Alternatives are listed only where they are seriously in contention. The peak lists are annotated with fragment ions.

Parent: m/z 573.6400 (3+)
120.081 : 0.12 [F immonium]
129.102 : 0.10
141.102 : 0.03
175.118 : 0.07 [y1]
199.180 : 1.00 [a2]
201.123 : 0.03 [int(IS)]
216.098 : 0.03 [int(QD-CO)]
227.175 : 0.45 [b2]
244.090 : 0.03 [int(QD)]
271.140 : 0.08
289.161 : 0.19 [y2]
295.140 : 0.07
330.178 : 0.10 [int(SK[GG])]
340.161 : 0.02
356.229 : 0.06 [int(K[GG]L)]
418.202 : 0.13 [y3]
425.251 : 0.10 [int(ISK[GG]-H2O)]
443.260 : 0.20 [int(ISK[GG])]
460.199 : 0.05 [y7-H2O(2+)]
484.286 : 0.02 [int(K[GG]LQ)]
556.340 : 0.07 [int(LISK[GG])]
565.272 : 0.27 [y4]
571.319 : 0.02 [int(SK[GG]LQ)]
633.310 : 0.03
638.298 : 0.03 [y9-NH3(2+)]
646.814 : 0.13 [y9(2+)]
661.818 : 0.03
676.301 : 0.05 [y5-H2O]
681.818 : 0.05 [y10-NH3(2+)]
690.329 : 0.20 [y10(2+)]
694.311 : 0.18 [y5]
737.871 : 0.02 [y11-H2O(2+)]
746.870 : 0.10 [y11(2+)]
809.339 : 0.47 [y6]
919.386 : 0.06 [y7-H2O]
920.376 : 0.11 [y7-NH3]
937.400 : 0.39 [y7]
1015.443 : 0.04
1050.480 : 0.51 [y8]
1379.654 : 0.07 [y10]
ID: LLISK[GG]LQDEFENR - 0.99
Calculated monoisotopic mass: 1717.8999 Da
Matched intensity: 93%
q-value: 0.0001
Source protein: Eukaryotic translation initiation factor 4 gamma 2 (Eif4g2, Q62448)
Residues: 166-178
Protein's organism: Mus musculus
Order taken from the database: none

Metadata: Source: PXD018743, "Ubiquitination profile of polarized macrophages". Taxonomy: Mus musculus. Sample conditions: material: macrophages; treatment: vehicle (PBS); extract: K-ε-GG ubiquitin remnant peptide enrichment. Enzyme: trypsin. The measurements used Q Exactive as the mass spectrometer and HCD for fragmentation.